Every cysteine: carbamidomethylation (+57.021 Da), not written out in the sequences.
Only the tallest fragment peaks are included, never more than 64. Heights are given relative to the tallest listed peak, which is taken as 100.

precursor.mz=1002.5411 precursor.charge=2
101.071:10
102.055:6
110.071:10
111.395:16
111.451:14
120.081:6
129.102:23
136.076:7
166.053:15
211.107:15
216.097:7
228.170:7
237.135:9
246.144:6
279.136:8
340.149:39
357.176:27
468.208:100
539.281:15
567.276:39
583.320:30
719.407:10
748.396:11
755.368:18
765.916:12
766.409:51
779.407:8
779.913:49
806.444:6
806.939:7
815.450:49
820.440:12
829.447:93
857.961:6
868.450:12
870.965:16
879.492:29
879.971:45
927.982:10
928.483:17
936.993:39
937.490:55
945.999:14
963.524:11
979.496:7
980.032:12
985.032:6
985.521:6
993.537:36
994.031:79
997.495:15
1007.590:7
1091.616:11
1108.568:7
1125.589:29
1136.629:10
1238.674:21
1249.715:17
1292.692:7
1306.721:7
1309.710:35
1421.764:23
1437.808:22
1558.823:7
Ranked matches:
1. LN[Ammonia-loss]EQVKAIKELGDHVTNL, 0.65
2. LNEQ[Ammonia-loss]VKAIKELGDHVTNL, 0.10
Precursor neutral mass: 2003.068 Da
Interpreted peaks for the first candidate:
* 101.071 = Imm-Q
* 102.055 = Imm-E
* 110.071 = Imm-H
* 211.107 = b2
* 216.097 = internal TN
* 228.170 = internal VK
* 237.135 = internal HV
* 246.144 = y2
* 340.149 = b3
* 357.176 = internal EQV
* 468.208 = b4
* 539.281 = a5
* 567.276 = b5
* 583.320 = y5
* 719.407 = y13++
* 748.396 = b7-H2O
* 755.368 = y7
* 766.409 = b7
* 779.913 = b14++
* 820.440 = b15-H2O++
* 829.447 = b15++
* 868.450 = y8
* 870.965 = b16-H2O++
* 879.492 = b8
* 879.971 = b16++
* 927.982 = b17-H2O++
* 928.483 = b17-NH3++
* 936.993 = b17++
* 937.490 = y17-NH3++
* 945.999 = y17++
* 993.537 = p-H2O++
* 994.031 = p-NH3++
* 997.495 = y9
* 1007.590 = b9
* 1108.568 = y10-NH3
* 1125.589 = y10
* 1136.629 = b10
* 1238.674 = y11
* 1249.715 = b11
* 1292.692 = y12-NH3
* 1309.710 = y12
* 1421.764 = b13
* 1437.808 = y13
* 1558.823 = b14

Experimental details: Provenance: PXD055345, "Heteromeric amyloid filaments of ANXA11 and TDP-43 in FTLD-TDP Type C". Sample source (organism): Homo sapiens. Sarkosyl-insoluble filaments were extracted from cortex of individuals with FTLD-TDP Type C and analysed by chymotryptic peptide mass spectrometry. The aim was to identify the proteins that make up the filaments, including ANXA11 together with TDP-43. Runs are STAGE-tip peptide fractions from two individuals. Recorded for this sample: material: prefrontal cortex, sarkosyl-insoluble filament extract; clinical group: FTLD-TDP type C; extract: sarkosyl-insoluble, chymotrypsin digest; fraction: 1. Digestion: chymotrypsin. Measured on Q Exactive Plus (HCD).